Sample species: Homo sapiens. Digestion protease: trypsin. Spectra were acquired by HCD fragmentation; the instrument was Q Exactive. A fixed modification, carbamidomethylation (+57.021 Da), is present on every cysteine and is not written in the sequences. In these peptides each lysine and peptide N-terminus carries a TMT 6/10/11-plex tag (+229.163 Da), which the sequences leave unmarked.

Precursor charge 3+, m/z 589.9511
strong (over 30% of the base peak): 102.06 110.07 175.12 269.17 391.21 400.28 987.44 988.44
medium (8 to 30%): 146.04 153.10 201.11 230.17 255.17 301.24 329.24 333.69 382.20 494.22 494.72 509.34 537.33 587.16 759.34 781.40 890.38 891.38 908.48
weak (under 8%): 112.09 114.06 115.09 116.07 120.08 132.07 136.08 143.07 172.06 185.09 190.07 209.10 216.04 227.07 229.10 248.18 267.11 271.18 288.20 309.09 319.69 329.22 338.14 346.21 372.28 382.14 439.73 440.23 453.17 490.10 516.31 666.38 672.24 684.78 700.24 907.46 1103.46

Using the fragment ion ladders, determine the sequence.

For precursor m/z 589.9511 and charge 3+: neutral mass 1766.831 Da.

y series, C-terminal end first, starting from the mass of water plus a proton (19.018):
y1 175.12: +156.10 = R
y2 288.20: +113.08 = L/I
y4 516.31: +228.11 = possibly D + L/I, or E + V, or M + P (order not shown)
y5 759.34: +243.03 = Y(+79.97)
y6 890.38: +131.04 = M
y7 987.44: +97.06 = P
Whole peptide (MH+) minus the last y ion: 780.40 = a gap of unknown composition

b ladder (N-terminus first), start = proton (1.007):
b1 329.24: +328.23 = V with the terminal +229.16
b2 400.28: +71.04 = A
b3 537.33: +137.05 = H
b4 666.38: +129.05 = E
b5 781.40: +115.02 = D

What the steps support is VAHEDPMY[Phospho][228.11 Da]LR; they leave the rest open. Each L may be isoleucine.

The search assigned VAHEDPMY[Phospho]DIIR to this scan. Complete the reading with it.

- DI: calculated 228.111, observed 228.11
The whole peptide comes to 1766.827 Da, against 1766.831 measured.

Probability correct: 99%
Labelled peaks: 110.07 = immonium H, 400.28 = b2+, 102.06 = immonium E, 269.17 = b3++, 391.21 = b5++, 175.12 = y1+, 987.44 = y7+, 329.24 = b1+, 537.33 = b3+, 759.34 = y5+, 587.16 = DPMY[Phospho] internal, 781.40 = b5+, 230.17 = cleaved tag, 890.38 = y6+, 333.69 = b4++, 201.11 = PM-CO internal, 509.34 = a3+, 494.22 = y7++, 382.20 = b5-H2O++, 301.24 = a1+, 216.04 = immonium Y(ph), 372.28 = a2+, 288.20 = y2+, 490.10 = MY[Phospho]D internal, 666.38 = b4+, 700.24 = PMY[Phospho]DI internal, 136.08 = immonium Y, 684.78 = y10++, 209.10 = AH internal, 229.10 = PM internal, 271.18 = y2-NH3+, 516.31 = y4+, 453.17 = AHED internal, 382.14 = HED internal, 338.14 = AHE internal, 112.09 = immonium R-NH3, 439.73 = b6++, 267.11 = HE internal